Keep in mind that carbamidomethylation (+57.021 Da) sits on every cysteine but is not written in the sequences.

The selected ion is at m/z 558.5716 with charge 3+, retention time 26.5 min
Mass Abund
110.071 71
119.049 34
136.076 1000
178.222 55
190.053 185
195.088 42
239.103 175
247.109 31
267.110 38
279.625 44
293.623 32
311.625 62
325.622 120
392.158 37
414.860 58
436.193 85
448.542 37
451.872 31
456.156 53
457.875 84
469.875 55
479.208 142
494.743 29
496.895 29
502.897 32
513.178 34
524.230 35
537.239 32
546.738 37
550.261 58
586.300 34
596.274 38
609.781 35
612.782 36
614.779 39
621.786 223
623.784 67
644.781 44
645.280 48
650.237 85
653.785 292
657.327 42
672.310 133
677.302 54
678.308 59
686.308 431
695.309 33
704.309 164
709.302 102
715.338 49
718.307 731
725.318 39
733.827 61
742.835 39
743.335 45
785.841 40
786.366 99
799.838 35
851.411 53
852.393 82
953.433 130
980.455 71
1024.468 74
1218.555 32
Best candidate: (ac)-M(ox)EHGHATNRVDEYG [99%]
Elemental formula: C68H100N22O26S | Calculated monoisotopic mass: 1672.6900 Da
Ion assignments: 136.076 is Y immonium; 718.307 is b12++; 653.785 is b11++; 190.053 is b1; 239.103 is y2; 953.433 is y8; 325.622 is b5++; 709.302 is b12-H2O++; 650.237 is b5; 852.393 is y7; 1024.468 is y9; 110.071 is H immonium; 733.827 is y13-H2O++; 678.308 is y12++; 456.156 is b3; 645.280 is b11-H2O++ isotope; 743.335 is y13++ isotope; 644.781 is b11-H2O++; 195.088 is internal-HG; 742.835 is y13++; 267.110 is internal-EH; 596.274 is b10++; 392.158 is b3-CH4SO; 546.738 is b9++; 609.781 is y11++; 799.838 is b13++; 513.178 is b4; 1218.555 is y11; 537.239 is parent-CH4SO+++

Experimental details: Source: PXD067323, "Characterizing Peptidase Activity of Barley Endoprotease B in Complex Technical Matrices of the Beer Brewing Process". Organisms in this study: Hordeum vulgare subsp. vulgare and Komagataella phaffii. The experiment did not involve protease digestion of the sample. Run on Orbitrap Fusion Lumos, fragmented with HCD.